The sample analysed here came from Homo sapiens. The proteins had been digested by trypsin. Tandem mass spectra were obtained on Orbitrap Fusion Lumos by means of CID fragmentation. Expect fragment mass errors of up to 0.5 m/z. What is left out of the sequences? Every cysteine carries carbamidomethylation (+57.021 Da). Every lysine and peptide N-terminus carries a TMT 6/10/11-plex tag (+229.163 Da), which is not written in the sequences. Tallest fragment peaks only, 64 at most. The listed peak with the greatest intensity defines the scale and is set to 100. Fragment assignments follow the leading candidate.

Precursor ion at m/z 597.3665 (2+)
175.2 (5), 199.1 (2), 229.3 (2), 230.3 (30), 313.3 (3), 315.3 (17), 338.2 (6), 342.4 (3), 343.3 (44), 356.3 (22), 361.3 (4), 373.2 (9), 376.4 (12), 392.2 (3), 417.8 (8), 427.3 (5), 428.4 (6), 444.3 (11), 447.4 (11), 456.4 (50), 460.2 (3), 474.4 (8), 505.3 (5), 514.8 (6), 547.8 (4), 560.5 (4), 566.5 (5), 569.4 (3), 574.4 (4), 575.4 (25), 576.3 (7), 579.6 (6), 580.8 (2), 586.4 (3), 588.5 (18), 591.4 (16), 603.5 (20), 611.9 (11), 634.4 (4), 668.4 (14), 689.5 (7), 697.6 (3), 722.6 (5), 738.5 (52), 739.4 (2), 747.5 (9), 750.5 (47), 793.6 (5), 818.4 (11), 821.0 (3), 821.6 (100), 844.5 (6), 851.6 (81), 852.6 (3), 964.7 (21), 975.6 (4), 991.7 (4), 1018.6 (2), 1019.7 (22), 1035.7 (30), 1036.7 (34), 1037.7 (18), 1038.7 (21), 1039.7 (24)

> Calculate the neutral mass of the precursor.
M = (m/z − 1.00728) × 2 = 1192.718 Da.

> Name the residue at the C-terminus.
Arginine, written R.

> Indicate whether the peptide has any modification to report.
No.

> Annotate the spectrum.
y1+ at 175.2, a1+ at 315.3, b1+ at 343.3, y3-NH3+ at 356.3, y3+ at 373.2, y4-NH3+ at 427.3, a2+ at 428.4, y4+ at 444.3, b2+ at 456.4, y5-NH3+ at 574.4, a3+ at 575.4, prec-H2O++ at 588.5, y5+ at 591.4, b3+ at 603.5, a4+ at 722.6, y6+ at 738.5, y6+ M+1 at 739.4, b4+ at 750.5, a5+ at 793.6, b5+ at 821.6, y7+ at 851.6, y7+ M+1 at 852.6, a7+ at 991.7, b7+ at 1019.7

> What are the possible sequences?
1) LLFFAPTR (prob. 0.99)

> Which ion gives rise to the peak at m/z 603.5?
m/z 603.5 represents b3+, namely the first 3 residues (LLF), charge 1+.